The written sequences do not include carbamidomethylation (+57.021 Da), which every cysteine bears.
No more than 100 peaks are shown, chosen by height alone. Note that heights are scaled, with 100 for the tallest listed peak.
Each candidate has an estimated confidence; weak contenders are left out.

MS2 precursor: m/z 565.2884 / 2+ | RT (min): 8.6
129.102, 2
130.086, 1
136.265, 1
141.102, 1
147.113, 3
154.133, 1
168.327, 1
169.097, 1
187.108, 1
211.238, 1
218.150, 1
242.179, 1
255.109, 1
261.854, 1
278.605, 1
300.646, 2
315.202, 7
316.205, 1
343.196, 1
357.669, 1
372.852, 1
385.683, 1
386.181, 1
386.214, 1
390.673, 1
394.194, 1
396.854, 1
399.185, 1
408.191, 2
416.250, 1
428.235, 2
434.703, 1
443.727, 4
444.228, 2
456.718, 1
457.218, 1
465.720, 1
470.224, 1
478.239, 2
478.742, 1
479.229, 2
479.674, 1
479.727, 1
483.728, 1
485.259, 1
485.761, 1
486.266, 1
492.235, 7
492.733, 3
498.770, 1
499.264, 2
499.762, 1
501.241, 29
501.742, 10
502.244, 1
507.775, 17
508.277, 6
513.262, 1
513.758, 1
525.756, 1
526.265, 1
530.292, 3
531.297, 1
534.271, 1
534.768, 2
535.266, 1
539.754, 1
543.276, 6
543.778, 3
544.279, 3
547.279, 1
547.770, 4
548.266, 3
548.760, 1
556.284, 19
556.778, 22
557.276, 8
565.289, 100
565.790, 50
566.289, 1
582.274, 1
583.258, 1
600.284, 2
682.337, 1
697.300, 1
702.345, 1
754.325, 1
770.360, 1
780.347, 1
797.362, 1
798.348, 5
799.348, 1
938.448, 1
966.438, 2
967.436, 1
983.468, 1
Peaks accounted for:
| m/z | ion |
|---|---|
| 129.102 | y1-H2O |
| 130.086 | y1-NH3 |
| 141.102 | int PA-CO |
| 147.113 | y1 |
| 169.097 | int PA |
| 218.150 | y2 |
| 255.109 | b2-NH3 |
| 300.646 | b5++ |
| 315.202 | y3 |
| 316.205 | y3 isotope |
| 357.669 | b6++ |
| 399.185 | b7-H2O++ |
| 408.191 | b7++ |
| 416.250 | y4 |
| 428.235 | b3 |
| 456.718 | b8++ |
| 457.218 | b8++ isotope |
| 485.259 | b4 |
| 492.235 | b9++ |
| 492.733 | b9++ isotope |
| 498.770 | y9-H2O++ |
| 499.264 | y9-NH3++ |
| 499.762 | y9-NH3++ isotope |
| 507.775 | y9++ |
| 508.277 | y9++ isotope |
| 513.262 | y5-NH3 |
| 530.292 | y5 |
| 531.297 | y5 isotope |
| 556.284 | p-H2O++ |
| 556.778 | p-NH3++ |
| 557.276 | p-NH3++ isotope |
| 565.289 | p++ |
| 565.790 | p++ isotope |
| 566.289 | p++ 2nd isotope |
| 582.274 | b5-H2O |
| 583.258 | b5-NH3 |
| 600.284 | b5 |
| 697.300 | b6-NH3 |
| 702.345 | y7 |
| 797.362 | b7-H2O |
| 798.348 | b7-NH3 |
| 799.348 | b7-NH3 isotope |
| 966.438 | b9-NH3 |
| 967.436 | b9-NH3 isotope |
| 983.468 | b9 |
Potential peptides:
  DRRGDNTPAK [firm, 99%]
Modified residues: none | Chemical formula: C44H76N18O17 | Mass error: -1.2 ppm | Order not fixed by the main ion series: none

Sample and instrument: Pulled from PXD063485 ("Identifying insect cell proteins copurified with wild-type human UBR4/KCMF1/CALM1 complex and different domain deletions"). Sample source (organism): Trichoplusia ni. Peptides were generated by digestion with trypsin. Fragmentation by HCD; spectra measured on Orbitrap Exploris 480.